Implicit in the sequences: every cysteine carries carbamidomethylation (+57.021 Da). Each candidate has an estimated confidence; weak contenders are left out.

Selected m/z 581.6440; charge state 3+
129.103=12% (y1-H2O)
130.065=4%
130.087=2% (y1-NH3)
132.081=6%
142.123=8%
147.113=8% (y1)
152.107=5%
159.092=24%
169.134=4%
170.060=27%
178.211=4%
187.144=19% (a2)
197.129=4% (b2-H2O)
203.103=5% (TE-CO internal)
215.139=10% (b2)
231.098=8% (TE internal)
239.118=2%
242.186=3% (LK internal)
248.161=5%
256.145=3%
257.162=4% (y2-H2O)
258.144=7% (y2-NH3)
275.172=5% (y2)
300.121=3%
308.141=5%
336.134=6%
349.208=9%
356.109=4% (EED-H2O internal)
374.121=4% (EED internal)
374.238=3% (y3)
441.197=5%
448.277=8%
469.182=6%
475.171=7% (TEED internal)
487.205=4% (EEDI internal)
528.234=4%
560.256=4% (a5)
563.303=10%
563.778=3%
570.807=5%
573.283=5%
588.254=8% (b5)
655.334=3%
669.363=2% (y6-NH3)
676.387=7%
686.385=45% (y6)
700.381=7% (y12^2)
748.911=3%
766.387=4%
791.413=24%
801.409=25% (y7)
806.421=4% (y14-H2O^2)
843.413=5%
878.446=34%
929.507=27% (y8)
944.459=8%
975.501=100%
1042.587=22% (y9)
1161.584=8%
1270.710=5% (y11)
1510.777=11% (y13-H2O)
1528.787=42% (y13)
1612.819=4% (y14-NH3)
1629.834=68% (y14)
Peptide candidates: {"LTEEDILKDPTNVQK": 0.99}
Mods: none
Monoisotopic mass: 1741.9098 Da
Mass error: +0.2 ppm

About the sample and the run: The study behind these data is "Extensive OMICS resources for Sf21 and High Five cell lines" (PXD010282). The study covers Spodoptera frugiperda and Trichoplusia ni. Sample conditions: strain: High Five; material: cells; extract: tryptic peptides, high pH reversed-phase prefractionated; method: MaxQuant Andromeda peak list, HCD FTMS. The digest was prepared with trypsin. Fragments with a clear isotope pattern were recalculated as singly charged ions.